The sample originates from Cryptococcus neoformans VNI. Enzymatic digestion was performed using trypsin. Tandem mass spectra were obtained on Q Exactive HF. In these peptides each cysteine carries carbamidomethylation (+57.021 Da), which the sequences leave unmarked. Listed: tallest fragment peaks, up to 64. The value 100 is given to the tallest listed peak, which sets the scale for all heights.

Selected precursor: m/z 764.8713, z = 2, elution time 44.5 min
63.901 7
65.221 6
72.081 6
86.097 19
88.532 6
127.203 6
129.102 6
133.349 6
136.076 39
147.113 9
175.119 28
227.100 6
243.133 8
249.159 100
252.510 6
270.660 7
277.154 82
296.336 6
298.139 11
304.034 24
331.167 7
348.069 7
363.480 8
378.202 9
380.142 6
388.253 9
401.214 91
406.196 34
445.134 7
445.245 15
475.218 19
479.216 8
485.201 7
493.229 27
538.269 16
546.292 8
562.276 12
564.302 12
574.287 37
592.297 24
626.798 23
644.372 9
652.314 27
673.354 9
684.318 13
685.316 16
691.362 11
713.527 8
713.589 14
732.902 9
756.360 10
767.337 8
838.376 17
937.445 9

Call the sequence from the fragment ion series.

Precursor m/z 764.8713 at 2+ works out to 1527.728 Da neutral mass.

y-ion ladder, read starting at the C-terminus, from H2O plus a proton (19.018):
y1 175.119: +156.101 = R
y3 401.214: +226.095 = a mass that would fit E + P
y4 538.269: +137.055 = H
y5 652.314: +114.045 = N
y6 767.337: +115.023 = D
y7 838.376: +71.039 = A
y8 937.445: +99.069 = V
Whole peptide (MH+) minus the last y ion: 591.29 = a gap of unknown composition

b ladder, starting at 1.007 for a proton, read from the N-terminus:
b2 277.154: +276.147 = a mass that would fit L/I + Y
b3 406.196: +129.042 = E
b4 493.229: +87.033 = S
b5 592.297: +99.068 = V
b6 691.362: +99.065 = V

From these steps alone: [gap 276.147]ESVVADNH[gap 226.095]R.

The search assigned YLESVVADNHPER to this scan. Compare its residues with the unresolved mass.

Gap 276.147 -> YL (276.147)
Gap 226.095 -> PE (226.095)
Whole peptide: calculated 1527.732 Da, measured 1527.728.

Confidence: 0.99
Peak assignments:
* 249.159 = a2
* 401.214 = y3
* 277.154 = b2
* 136.076 = imm. Y
* 574.287 = b5-H2O
* 406.196 = b3
* 175.119 = y1
* 493.229 = b4
* 652.314 = y5
* 592.297 = b5
* 626.798 = y11^2
* 86.097 = imm. L/I
* 475.218 = b4-H2O
* 838.376 = y7
* 538.269 = y4
* 564.302 = a5
* 562.276 = y10^2
* 691.362 = b6
* 756.360 = prec-NH3^2
* 673.354 = b6-H2O
* 937.445 = y8
* 378.202 = a3
* 767.337 = y6
* 243.133 = internal LE
* 227.100 = internal PE
* 72.081 = imm. V